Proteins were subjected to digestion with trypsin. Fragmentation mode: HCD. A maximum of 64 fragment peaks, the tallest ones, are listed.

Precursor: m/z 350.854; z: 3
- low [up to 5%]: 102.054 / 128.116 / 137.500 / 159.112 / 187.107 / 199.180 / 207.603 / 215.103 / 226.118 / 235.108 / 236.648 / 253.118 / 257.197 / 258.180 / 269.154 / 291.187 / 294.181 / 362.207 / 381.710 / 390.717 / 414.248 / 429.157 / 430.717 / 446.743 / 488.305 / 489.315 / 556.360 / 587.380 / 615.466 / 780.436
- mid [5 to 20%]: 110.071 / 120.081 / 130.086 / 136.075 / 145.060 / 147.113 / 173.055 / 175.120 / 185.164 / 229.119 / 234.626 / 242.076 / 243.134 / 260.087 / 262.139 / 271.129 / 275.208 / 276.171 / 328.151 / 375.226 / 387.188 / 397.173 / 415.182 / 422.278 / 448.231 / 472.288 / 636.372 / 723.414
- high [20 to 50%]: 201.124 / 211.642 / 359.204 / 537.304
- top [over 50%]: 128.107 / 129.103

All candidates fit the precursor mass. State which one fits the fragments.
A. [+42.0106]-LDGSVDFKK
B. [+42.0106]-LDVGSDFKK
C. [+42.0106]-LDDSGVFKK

A ([+42.0106]-LDGSVDFKK).

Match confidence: 99%
Interpreted peaks:
imm. F	120.081
a1	128.107
y1-H2O	129.103
y1-NH3	130.086
internal GS	145.060
y1	147.113
internal SV-CO	159.112
internal DG	173.055
internal SV	187.107
y3(2+)	211.642
internal VD	215.103
internal DGS-H2O	242.076
a2	243.134
b2-H2O	253.118
y2-H2O	257.197
y2-NH3	258.180
internal DGS	260.087
y4(2+)	269.154
b2	271.129
y2	275.208
internal FK	276.171
b3	328.151
y6(2+)	362.207
y7-H2O(2+)	381.710
a4	387.188
y7(2+)	390.717
b4-H2O	397.173
b4	415.182
y3	422.278
y8(2+)	448.231
y4	537.304
y5	636.372